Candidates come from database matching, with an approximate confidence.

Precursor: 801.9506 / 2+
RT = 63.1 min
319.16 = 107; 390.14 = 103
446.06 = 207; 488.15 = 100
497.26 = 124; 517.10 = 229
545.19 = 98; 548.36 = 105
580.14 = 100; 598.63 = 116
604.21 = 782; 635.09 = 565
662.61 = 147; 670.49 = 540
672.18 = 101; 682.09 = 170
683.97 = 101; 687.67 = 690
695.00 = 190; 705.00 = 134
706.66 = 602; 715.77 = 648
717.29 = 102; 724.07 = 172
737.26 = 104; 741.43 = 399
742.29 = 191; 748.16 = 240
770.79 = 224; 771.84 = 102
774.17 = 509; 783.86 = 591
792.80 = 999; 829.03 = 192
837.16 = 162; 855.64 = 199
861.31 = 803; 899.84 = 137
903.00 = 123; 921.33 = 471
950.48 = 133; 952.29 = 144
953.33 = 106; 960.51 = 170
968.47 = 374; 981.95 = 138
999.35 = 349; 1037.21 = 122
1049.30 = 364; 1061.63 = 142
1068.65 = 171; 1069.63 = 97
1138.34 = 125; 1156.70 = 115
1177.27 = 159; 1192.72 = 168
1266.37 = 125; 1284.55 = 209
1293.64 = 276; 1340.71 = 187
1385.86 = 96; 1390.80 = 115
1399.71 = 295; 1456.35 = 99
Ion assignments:
- y3, 319.16
- y4, 390.14
- y6, 548.36
- y7, 635.09
- y8, 748.16
- precursor-H2O^2, 792.80
- y9, 861.31
- b9-H2O, 950.48
- y10, 960.51
- b9, 968.47
- y11, 1061.63
- b11, 1156.70
- b13, 1284.55
- y14, 1390.80
Shortlist:
* VIEAETVIISTGATAK (0.99)
Molecular formula: C70H123N17O25
Theoretical neutral mass: 1601.8876 Da
Precursor error: -0.6 ppm
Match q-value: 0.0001
Measured neutral mass: 1601.887 Da

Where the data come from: Enzyme: trypsin. Run on Orbitrap Fusion Lumos, fragmented with CID. The fragment scans are low resolution (about ±0.5 m/z).